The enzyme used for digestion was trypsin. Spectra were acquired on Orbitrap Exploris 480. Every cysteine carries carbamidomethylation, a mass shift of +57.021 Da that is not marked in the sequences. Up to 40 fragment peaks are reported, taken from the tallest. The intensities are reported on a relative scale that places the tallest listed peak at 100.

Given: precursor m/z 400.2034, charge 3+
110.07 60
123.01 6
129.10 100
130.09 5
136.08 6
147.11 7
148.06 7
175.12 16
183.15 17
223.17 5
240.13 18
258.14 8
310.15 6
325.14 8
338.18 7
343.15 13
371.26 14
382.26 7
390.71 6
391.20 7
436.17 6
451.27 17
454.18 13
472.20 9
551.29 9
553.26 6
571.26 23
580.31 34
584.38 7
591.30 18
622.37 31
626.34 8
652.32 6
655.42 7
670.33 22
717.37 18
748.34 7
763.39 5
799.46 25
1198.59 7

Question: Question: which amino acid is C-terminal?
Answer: Arginine (R)

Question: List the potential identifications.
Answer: {"HKDTHEIYR": "99%"}

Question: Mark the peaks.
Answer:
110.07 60 imm H
123.01 6 ?
129.10 100 ?
130.09 5 ?
136.08 6 imm Y
147.11 7 ?
148.06 7 ?
175.12 16 y1
183.15 17 ?
223.17 5 ?
240.13 18 ?
258.14 8 ?
310.15 6 b5^2+
325.14 8 ?
338.18 7 y2
343.15 13 ?
371.26 14 ?
382.26 7 ?
390.71 6 ?
391.20 7 ?
436.17 6 ?
451.27 17 y3
454.18 13 ?
472.20 9 ?
551.29 9 ?
553.26 6 ?
571.26 23 ?
580.31 34 y4
584.38 7 ?
591.30 18 ?
622.37 31 ?
626.34 8 ?
652.32 6 ?
655.42 7 ?
670.33 22 ?
717.37 18 y5
748.34 7 b6
763.39 5 ?
799.46 25 ?
1198.59 7 ?